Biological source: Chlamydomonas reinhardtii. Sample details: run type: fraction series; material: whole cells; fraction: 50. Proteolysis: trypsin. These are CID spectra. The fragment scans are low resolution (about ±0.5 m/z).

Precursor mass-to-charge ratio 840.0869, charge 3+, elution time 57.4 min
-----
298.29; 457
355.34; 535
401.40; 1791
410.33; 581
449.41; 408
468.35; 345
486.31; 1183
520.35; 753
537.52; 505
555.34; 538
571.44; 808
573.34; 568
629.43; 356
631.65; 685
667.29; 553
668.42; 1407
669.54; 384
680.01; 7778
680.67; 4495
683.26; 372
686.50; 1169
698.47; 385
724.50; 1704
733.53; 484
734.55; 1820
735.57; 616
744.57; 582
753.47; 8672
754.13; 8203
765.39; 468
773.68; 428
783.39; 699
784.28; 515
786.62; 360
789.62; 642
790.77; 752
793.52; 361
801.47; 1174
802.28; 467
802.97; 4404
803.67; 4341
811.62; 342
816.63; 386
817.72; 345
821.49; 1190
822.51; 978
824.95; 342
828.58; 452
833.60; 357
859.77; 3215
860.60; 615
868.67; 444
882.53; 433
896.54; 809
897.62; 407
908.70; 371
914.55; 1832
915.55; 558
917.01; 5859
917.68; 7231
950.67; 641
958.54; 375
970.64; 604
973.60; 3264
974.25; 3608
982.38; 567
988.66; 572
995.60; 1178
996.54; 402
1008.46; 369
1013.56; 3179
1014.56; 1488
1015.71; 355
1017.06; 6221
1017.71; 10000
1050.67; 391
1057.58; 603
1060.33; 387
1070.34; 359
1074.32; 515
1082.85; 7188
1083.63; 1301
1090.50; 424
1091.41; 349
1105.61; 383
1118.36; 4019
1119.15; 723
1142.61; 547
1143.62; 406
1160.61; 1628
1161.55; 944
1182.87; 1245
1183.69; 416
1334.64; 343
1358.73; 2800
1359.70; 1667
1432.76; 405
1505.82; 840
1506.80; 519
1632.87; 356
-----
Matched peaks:
  571.44 y5
  734.55 y6
  833.60 y7
  970.64 y8
  1057.58 y9
  1358.73 y12
  680.01 y12^2
  1505.82 y13
  753.47 y13^2
  802.97 y14^2
  859.77 y15^2
  917.01 y16^2
  973.60 y17^2
  1017.06 y18^2
  1082.85 y19^2
  1118.36 y20^2
  1182.87 y21^2
  821.49 y22^3
  355.34 b4
  486.31 b5
  573.34 b6
  686.50 b7
  801.47 b8
  914.55 b9
  1013.56 b10
  1160.61 b11
  629.43 b12^2
  468.35 b5-H2O
  555.34 b6-H2O
  668.42 b7-H2O
  783.39 b8-H2O
  896.54 b9-H2O
  995.60 b10-H2O
  1142.61 b11-H2O
  401.40 y3 or b8^2
  669.54 b7-H2O 13C
  735.57 y6 13C
  802.28 b8 13C
  897.62 b9-H2O 13C
  915.55 b9 13C
  996.54 b10-H2O 13C
  1014.56 b10 13C
  1143.62 b11-H2O 13C
  1161.55 b11 13C
  1359.70 y12 13C
  1506.80 y13 13C
Rank 1: GPEAMSLDLVFPGFSHVYGIPER - 0.99
Calculated monoisotopic mass: 2517.2362 Da; Mass error: +1.0 ppm; Explained intensity: 58%; Bonds covered: 17 of 22; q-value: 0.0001; Measured neutral mass: 2517.239 Da